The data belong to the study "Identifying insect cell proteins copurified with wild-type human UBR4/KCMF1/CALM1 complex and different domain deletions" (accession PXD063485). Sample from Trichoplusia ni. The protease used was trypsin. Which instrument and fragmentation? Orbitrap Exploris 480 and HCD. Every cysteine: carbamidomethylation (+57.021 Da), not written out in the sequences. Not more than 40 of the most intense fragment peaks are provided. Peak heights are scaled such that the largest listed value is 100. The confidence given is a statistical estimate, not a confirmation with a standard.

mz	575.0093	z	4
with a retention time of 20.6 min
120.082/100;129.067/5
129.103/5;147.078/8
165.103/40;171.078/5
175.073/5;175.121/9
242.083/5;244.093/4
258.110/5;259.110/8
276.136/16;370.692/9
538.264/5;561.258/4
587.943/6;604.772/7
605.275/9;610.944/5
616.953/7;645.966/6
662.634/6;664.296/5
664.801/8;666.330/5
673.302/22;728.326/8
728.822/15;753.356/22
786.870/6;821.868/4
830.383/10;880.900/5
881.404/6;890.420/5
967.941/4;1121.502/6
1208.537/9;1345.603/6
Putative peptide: FQSSSTSVQHSGSSHSQTFDR
Confidence in the match: 99%
PTMs: none | Formula: C94H141N31O37 | Precursor error: -1.0 ppm | Matched intensity: 75% | Source protein: Titin isoform X1 (LOC113495447, A0A7E5VNR1) | Location: 143-163 | Organism: Trichoplusia ni | Observed mass: 2296.008 Da
Peak identities:
120.082/100 [F immonium];129.067/5 [?]
129.103/5 [?];147.078/8 [SS-CO internal]
165.103/40 [?];171.078/5 [?]
175.073/5 [SS internal];175.121/9 [y1+]
242.083/5 [?];244.093/4 [?]
258.110/5 [?];259.110/8 [b2-NH3+]
276.136/16 [b2+];370.692/9 [?]
538.264/5 [y4+];561.258/4 [y10++]
587.943/6 [?];604.772/7 [y11++]
605.275/9 [y11++ isotope];610.944/5 [?]
616.953/7 [?];645.966/6 [?]
662.634/6 [?];664.296/5 [y12-H2O++]
664.801/8 [y12-H2O++ isotope];666.330/5 [y5+]
673.302/22 [y12++];728.326/8 [y13-H2O++]
728.822/15 [y13-NH3++];753.356/22 [y6+]
786.870/6 [y14++];821.868/4 [y15-NH3++]
830.383/10 [y15++];880.900/5 [y16++]
881.404/6 [y16++ isotope];890.420/5 [y7+]
967.941/4 [y18++];1121.502/6 [y10+]
1208.537/9 [y11+];1345.603/6 [y12+]